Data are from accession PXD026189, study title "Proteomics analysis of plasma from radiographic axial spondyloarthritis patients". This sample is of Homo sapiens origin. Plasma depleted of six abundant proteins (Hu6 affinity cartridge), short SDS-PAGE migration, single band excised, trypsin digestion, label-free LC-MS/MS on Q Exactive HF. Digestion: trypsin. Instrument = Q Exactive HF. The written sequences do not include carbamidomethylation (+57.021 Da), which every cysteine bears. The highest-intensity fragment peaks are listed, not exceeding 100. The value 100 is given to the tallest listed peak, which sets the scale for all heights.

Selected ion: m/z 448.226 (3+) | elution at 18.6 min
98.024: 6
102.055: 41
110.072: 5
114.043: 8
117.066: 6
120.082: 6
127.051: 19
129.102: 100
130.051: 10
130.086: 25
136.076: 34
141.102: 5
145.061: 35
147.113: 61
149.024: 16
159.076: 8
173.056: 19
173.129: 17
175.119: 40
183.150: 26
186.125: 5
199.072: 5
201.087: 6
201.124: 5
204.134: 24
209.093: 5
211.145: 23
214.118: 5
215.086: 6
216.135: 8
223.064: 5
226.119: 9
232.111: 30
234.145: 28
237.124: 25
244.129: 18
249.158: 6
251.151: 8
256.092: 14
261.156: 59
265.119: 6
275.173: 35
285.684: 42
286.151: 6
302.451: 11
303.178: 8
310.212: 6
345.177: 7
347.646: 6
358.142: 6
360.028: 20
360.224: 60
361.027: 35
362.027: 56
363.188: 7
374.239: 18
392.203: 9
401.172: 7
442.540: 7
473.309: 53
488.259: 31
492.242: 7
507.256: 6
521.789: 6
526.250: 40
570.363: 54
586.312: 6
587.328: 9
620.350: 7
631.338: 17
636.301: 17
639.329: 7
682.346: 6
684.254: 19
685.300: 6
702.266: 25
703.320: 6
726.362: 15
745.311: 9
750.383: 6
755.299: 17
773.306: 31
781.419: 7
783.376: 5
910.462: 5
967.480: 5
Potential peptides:
1. DGQ(deam)ERDAPIVNK (85%)
PTMs: deamidation on Q3 | Matched intensity: 43% | Bond coverage: 7 of 11 | Protein match: Fibronectin (FN1, P02751) | Taxon: Homo sapiens | Observed mass: 1341.656 Da | Order taken from the database: D1-G2, Q3-D6
Matched peaks:
E immonium: 102.055
y1-H2O: 129.102
y1-NH3: 130.086
a2: 145.061
y1: 147.113
b2: 173.056
y2-NH3: 244.129
y2: 261.156
y5^2+: 285.684
internal PIV: 310.212
y3: 360.224
y4: 473.309
y5: 570.363
b6-H2O: 684.254
b6: 702.266
a7: 745.311
b7-H2O: 755.299
b7: 773.306